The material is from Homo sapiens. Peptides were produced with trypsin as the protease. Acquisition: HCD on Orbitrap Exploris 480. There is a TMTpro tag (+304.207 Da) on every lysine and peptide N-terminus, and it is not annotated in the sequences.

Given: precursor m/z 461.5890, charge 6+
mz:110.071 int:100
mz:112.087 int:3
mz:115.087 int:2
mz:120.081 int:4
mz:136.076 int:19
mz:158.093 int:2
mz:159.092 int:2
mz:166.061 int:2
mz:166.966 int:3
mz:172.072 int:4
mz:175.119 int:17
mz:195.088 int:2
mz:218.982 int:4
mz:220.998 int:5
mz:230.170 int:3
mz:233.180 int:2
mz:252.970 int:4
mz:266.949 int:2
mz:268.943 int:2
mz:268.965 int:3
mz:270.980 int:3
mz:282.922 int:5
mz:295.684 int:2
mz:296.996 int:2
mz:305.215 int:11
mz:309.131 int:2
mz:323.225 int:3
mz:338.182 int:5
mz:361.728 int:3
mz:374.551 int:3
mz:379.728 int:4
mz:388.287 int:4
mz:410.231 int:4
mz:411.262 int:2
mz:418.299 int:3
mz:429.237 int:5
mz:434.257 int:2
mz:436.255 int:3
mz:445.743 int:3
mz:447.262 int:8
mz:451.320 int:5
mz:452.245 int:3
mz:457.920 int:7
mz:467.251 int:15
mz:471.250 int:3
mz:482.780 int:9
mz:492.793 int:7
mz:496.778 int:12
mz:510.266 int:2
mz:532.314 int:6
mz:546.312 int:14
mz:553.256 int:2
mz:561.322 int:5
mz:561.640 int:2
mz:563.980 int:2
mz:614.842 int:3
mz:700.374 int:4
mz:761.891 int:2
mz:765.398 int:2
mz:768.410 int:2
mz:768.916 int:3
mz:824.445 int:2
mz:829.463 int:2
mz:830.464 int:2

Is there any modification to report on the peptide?
No, none to report.

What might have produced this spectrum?
#1 ERPAYAVHGNMLHYVKDR 99%

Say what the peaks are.
- immonium H, 110.07
- immonium Y, 136.08
- y1, 175.12
- b10^3, 467.25
- b7^2, 546.31
- b6^2, 496.78
- whole tag, 305.22
- y5^2, 492.79
- b9^3, 429.24
- y6^2, 561.32
- b10^2, 700.37
- b8^3, 410.23
- int. GN, 172.07
- b4^2, 379.73
- immonium R-17, 112.09
- y6^3, 374.55
- b8^2, 614.84
- y10^2, 768.92
- y3^2, 361.73
- y4^2, 411.26
- y1-17, 158.09
- int. HGN, 309.13
- int. HG, 195.09
- b1, 434.26
- b2^2, 295.68